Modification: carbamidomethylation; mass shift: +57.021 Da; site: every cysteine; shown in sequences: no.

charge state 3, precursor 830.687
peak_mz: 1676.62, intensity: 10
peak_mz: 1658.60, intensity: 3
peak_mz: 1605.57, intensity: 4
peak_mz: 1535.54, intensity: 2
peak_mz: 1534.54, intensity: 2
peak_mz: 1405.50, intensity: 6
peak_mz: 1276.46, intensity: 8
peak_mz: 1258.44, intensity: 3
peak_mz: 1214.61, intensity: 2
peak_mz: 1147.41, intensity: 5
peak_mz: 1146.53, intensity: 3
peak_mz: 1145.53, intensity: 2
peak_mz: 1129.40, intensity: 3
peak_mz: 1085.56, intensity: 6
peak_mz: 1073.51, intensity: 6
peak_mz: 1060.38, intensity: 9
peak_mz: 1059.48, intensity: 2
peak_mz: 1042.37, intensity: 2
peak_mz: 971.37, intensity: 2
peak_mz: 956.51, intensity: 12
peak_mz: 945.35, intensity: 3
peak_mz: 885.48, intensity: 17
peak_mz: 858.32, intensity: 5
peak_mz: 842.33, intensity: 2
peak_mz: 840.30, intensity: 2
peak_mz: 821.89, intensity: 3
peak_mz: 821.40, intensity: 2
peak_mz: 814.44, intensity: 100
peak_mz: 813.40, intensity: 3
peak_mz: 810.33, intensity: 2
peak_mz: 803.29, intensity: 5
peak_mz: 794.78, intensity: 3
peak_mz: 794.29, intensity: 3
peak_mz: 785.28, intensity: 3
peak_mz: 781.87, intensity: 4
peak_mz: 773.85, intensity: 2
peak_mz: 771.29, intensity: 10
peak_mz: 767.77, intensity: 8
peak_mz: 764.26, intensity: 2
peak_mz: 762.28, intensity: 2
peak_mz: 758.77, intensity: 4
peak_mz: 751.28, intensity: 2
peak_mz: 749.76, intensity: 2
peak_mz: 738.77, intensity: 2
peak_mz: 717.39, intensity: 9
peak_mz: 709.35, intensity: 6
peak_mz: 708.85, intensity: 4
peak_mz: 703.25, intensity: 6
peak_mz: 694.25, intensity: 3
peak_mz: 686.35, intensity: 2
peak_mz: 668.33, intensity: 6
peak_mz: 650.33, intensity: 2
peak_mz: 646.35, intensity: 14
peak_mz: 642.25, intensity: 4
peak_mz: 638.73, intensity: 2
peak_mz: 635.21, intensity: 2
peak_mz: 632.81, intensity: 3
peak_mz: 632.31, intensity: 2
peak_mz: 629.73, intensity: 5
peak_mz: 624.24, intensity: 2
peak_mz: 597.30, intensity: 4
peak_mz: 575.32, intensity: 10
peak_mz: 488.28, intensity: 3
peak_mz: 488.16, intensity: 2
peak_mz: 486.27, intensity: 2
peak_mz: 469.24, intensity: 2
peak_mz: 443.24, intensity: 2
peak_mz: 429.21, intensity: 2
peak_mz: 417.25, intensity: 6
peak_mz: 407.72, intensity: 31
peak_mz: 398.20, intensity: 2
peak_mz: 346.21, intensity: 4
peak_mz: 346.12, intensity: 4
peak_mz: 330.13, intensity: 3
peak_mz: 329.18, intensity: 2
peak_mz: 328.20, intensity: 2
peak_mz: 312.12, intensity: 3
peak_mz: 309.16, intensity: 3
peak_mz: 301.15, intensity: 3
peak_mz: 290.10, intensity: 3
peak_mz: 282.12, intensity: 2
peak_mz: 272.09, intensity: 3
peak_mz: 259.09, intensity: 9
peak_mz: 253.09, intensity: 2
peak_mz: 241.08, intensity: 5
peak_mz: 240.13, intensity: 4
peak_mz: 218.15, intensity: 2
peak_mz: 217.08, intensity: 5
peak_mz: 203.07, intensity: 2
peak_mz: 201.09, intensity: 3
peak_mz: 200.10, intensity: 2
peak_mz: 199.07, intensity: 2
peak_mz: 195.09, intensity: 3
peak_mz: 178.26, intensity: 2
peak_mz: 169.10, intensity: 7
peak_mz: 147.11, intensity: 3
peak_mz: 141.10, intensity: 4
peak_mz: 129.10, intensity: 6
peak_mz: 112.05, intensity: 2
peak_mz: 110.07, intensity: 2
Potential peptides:
1. GHSGSSEESSDSEEEAAPAASAAQAK | 0.99
Modifications: none
Share of listed intensity explained: 81%
Bonds covered: 21 of 25
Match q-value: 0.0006
Protein match: Treacle protein (Tcof1, O08784)
Protein's organism: Mus musculus
Precursor neutral mass: 2489.039 Da
Fragment matches: 110.07 immonium H | 129.10 y1-H2O | 141.10 int(AP-CO) | 147.11 y1 | 169.10 int(AP) | 195.09 b2 | 199.07 int(SE-H2O) | 200.10 int(AQ) | 201.09 int(EA) | 203.07 int(SD) | 217.08 int(SE) | 218.15 y2 | 240.13 int(AAP) | 241.08 int(EE-H2O) | 259.09 int(EE) | 272.09 int(SSD-H2O) | 282.12 b3 | 290.10 int(SSD) | 301.15 int(AASA) | 312.12 int(EEA-H2O) | 328.20 y3-H2O | 329.18 y3-NH3 | 330.13 int(EEA) | 346.12 int(SEE) | 346.21 y3 | 398.20 int(PAASA) | 407.72 y9(2+) | 417.25 y4 | 443.24 y10(2+) | 469.24 int(PAASAA) | 488.28 y5 | 575.32 y6 | 624.24 b7-H2O | 629.73 b13-H2O(2+) | 638.73 b13(2+) | 642.25 b7 | 646.35 y7 | 694.25 b14-H2O(2+) | 703.25 b14(2+) | 717.39 y8 | 758.77 b15-H2O(2+) | 767.77 b15(2+) | 771.29 b8 | 794.29 b16-H2O(2+) | 803.29 b16(2+) | 814.44 y9 | 858.32 b9 | 885.48 y10 | 945.35 b10 | 956.51 y11 | 1042.37 b11-H2O | 1060.38 b11 | 1085.56 y12 | 1129.40 b12-H2O | 1147.41 b12 | 1214.61 y13 | 1258.44 b13-H2O | 1276.46 b13 | 1405.50 b14 | 1534.54 b15 | 1535.54 b15 iso1 | 1605.57 b16 | 1658.60 b17-H2O | 1676.62 b17

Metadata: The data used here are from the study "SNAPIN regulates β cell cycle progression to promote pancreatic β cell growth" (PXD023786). The biological material was derived from Mus musculus. Conditions of this sample: strain: Min6; material: pancreatic beta cell line cells; treatment: anti-Flag pull-down; extract: Flag immunoprecipitation eluate. Digestion: trypsin. Spectra were acquired by HCD fragmentation; the instrument was Orbitrap Fusion Lumos.